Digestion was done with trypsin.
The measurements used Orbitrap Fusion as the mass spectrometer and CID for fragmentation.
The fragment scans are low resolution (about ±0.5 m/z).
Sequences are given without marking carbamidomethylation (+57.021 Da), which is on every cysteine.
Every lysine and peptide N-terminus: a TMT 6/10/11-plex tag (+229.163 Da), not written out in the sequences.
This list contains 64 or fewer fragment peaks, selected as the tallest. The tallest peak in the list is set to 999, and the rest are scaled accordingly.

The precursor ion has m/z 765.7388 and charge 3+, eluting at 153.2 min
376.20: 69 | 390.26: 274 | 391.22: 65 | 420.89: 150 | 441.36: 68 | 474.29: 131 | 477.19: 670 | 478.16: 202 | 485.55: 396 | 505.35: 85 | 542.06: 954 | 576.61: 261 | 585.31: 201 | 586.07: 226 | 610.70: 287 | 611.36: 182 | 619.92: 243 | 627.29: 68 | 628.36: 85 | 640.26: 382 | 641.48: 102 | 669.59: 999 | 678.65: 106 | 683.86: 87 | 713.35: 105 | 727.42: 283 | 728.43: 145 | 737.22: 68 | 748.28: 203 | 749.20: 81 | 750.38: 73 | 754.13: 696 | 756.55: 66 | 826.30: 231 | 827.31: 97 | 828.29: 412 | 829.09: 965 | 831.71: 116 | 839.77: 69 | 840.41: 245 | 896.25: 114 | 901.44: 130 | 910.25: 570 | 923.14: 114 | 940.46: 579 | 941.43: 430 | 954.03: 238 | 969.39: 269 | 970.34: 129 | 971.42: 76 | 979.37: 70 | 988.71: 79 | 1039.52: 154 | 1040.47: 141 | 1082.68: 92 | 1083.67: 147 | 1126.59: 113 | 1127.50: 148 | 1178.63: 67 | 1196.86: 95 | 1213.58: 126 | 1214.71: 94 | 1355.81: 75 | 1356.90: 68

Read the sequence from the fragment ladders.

The neutral mass is 2294.195 Da for the 3+ precursor at m/z 765.7388.

From a start of water plus a proton (19.018), the y ions read from the C-terminal end:
y 390.26: +371.24 = a gap that this step does not resolve
y 477.19: +86.93 = S
y 640.26: +163.07 = Y
y 826.30: +186.04 = W
y 940.46: +114.16 = N
y 1039.52: +99.06 = V
y 1126.59: +87.07 = S
y 1213.58: +86.99 = S
Difference between MH+ and the last y ion: 1081.62 = a gap that this step does not resolve

The b series is read from the N-terminus and starts from a proton (1.007):
b2 474.29: +473.28 = a gap that may be D + E, or F + P, or L/I + M, or M(+15.99) + P, after taking off the terminal +229.16 (this step gives no order)
b4 628.36: +154.07 = a gap that may be G + P (this step gives no order)
b5 727.42: +99.06 = V
b6 840.41: +112.99 = L/I
b7 969.39: +128.98 = E
b8 1082.68: +113.29 = L/I
b 1355.81: +273.13 = a gap that may be C(+57.02) + L/I, or S + W (this step gives no order)

Combined: {473.28}{154.07}VLELSSVNWYS{371.24}. These steps give only the mass of each gap. I and L are not distinguished.

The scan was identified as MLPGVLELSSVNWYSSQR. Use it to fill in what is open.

473.28 = [TMT6plex]-ML (calculated 473.287)
154.07 = PG (calculated 154.074)
371.24 = SQR (calculated 371.192)
Whole peptide: calculated 2294.193 Da, measured 2294.195.

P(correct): 0.99
Annotated peaks: y3 (390.26), y4 (477.19), y5 (640.26), y6 (826.30), y7 (940.46), y8 (1039.52), y9 (1126.59), y10 (1213.58), b2 (474.29), b4 (628.36), b5 (727.42), b6 (840.41), b7 (969.39), b8 (1082.68), b8++ (542.06), b9++ (585.31), b11 (1355.81), b11++ (678.65), b13++ (828.29), b14++ (910.25), b10-H2O++ (619.92), b11-H2O++ (669.59), y3 isotope (391.22), y4 isotope (478.16), y6 isotope (827.31), y7 isotope (941.43), b7 isotope (970.34), y10 isotope (1214.71), b11 isotope (1356.90)